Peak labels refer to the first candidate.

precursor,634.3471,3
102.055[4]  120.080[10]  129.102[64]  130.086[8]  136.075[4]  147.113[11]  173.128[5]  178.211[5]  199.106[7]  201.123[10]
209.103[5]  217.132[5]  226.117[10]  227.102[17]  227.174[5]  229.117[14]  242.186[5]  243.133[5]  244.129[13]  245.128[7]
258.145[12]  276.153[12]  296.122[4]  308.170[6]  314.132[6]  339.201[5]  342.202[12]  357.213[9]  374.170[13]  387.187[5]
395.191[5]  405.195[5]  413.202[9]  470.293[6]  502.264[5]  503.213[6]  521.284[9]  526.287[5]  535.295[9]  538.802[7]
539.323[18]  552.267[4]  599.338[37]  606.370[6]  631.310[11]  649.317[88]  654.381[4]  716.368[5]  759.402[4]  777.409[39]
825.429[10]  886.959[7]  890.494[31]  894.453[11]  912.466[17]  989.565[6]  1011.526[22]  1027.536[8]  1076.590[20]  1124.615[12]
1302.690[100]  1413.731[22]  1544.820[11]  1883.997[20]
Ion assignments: {"imm. E": 102.06, "imm. F": 120.08, "y1-H2O+": 129.10, "y1-NH3+": 130.09, "y1+": 147.11, "internal-DL-CO": 201.12, "internal-PF-CO": 217.13, "b2-H2O+": 226.12, "b2-NH3+": 227.10, "internal-LL": 227.17, "internal-DL": 229.12, "internal-IK": 242.19, "internal-LE": 243.13, "b2+": 244.13, "internal-PF": 245.13, "y2-H2O+": 258.15, "y2+": 276.15, "internal-PES-H2O": 296.12, "internal-PES": 314.13, "b3-H2O+": 339.20, "internal-DLL": 342.20, "b3+": 357.21, "internal-PFE": 374.17, "y3-H2O+": 387.19, "y3+": 405.20, "internal-PESV": 413.20, "b4+": 470.29, "internal-KPFE": 502.26, "internal-PFEE": 503.21, "internal-PESVI": 526.29, "y9++": 538.80, "y4+": 552.27, "b5+": 599.34, "y5-H2O+": 631.31, "y5+": 649.32, "internal-PESVIK": 654.38, "y12++": 716.37, "y6-H2O+": 759.40, "y6+": 777.41, "b7+": 825.43, "y15++": 886.96, "y7+": 890.49, "b8-H2O+": 894.45, "b8+": 912.47, "y8+": 989.57, "b9+": 1011.53, "y9+": 1076.59, "b10+": 1124.62, "y11+": 1302.69, "y12-H2O+": 1413.73, "y13+": 1544.82}
Match: KDLLEPESVIKPFEEK [0.99]
Modifications: none | Molecular formula: C87H141N19O28 | Theoretical neutral mass: 1900.0193 Da | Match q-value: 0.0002 | Stretches of unproven order: P6-E7

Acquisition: The digesting enzyme was trypsin. Note that the instrument was Orbitrap Fusion Lumos.